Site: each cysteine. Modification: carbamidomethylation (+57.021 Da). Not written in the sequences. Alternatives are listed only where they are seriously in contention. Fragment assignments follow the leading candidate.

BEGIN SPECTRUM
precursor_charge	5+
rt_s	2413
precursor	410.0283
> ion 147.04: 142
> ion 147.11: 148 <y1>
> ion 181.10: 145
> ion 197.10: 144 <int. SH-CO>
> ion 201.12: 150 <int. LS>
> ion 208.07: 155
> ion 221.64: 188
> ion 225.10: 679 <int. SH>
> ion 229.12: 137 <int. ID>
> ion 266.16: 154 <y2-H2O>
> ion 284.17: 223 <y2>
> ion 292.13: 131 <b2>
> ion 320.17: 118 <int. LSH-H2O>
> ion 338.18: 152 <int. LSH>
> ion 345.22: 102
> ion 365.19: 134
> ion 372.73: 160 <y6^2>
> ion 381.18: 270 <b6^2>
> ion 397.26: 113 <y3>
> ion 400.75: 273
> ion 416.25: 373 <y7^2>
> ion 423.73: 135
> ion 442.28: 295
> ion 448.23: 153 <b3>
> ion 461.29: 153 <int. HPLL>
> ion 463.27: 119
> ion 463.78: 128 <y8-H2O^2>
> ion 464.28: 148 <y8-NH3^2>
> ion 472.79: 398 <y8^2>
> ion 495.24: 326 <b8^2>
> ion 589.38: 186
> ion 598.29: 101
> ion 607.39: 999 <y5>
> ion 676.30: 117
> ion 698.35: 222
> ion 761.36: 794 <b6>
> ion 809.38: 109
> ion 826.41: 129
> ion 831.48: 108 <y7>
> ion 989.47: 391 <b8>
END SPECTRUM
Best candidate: YQRPSEIDLLSHPLLHK
Estimated confidence: secure
Intensity explained: 72%; Observed mass: 2045.105 Da

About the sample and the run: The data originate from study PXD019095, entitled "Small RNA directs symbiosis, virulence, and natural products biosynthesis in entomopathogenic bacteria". This sample is of Photorhabdus laumondii origin. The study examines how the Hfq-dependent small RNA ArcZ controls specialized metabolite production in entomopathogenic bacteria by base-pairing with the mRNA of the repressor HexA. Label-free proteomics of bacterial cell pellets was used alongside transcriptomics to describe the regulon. The proteins were cleaved with trypsin. Acquisition instrument: Q Exactive.